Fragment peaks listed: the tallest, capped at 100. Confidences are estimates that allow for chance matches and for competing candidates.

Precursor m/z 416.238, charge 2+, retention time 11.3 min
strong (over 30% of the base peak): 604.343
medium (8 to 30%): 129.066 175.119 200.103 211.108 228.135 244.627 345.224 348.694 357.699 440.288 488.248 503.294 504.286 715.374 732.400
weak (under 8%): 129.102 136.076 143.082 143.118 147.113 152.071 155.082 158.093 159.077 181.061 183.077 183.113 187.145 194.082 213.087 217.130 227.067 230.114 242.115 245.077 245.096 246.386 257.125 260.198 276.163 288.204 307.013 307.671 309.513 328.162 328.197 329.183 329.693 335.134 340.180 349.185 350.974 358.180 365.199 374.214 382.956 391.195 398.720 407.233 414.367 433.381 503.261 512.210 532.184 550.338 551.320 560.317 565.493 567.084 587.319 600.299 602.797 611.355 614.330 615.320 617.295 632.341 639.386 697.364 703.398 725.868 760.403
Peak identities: 129.066 int(AG) | 158.093 y1-NH3 | 159.077 int(SA) | 175.119 y1 | 211.108 b2-NH3 | 228.135 b2 | 230.114 int(QT) | 288.204 y2 | 328.197 y3-NH3 | 329.183 b3 | 345.224 y3 | 357.699 y7-H2O(2+) | 407.233 p-H2O(2+) | 503.294 y5 | 587.319 y6-NH3 | 604.343 y6 | 715.374 y7-NH3 | 732.400 y7
Peptide call: VQTSAGIR
Match probability: 99%
Calculated monoisotopic mass: 830.4610 Da
Explained intensity: 52%
Species: Candidatus Thiodictyon
Neutral mass: 830.461 Da

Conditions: Species sampled: Candidatus Thiodictyon syntrophicum str. Cad16. Sample conditions: strain: Cad16T; genome: GCA_002813775.1; material: cells from in situ dialysis bag culture; medium: autotrophic Pfennig's medium II; setting: Lake Cadagno chemocline, in situ. The digest was prepared with trypsin. Acquired on Q Exactive with HCD.